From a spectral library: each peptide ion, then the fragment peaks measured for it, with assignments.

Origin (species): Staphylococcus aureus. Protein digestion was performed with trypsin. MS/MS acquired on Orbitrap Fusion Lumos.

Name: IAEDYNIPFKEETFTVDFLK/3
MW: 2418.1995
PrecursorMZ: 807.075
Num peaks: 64
120.080 5 immonium F
129.101 4 y1-H2O
136.075 4 immonium Y
147.112 3 y1
157.133 14 a2
185.128 13 b2
200.139 7 NI-CO internal
217.133 2 PF-CO internal
228.133 3 NI internal
245.076 2 ED internal
245.127 2 PF internal
260.196 3 y2
278.113 5 YN internal
316.113 4 AED internal
373.223 4 PFK internal
393.140 6 DYN internal
407.265 5 y3
502.268 2 PFKE internal
504.175 2
522.183 6 EDYN internal
522.292 5 y4
593.222 4
621.362 3 y5
631.310 3 PFKEE internal
635.271 3
661.289 2
706.305 5 b6
722.407 5 y6
732.356 2 PFKEET internal
760.395 2
869.477 6 y7
871.429 3
879.429 4
888.465 2
962.461 2
970.525 5 y8
971.474 3
971.947 5
1053.511 3 y17++
1061.527 2
1079.535 3
1099.564 5 y9
1128.585 3
1153.570 5 y19++
1194.568 12
1228.613 9 y10
1341.638 5
1356.708 13 y11
1453.697 3
1454.711 4
1503.776 5 y12
1582.826 3 y13-H2O
1583.854 2
1600.825 100 y13
1642.772 5
1713.918 4 y14
1854.924 4
1991.014 6 y16
2042.929 18
2106.033 5 y17
2189.998 24
2217.099 4 y18-H2O
2235.083 10 y18
2306.112 10 y19
Confidence in the match: firm, 99%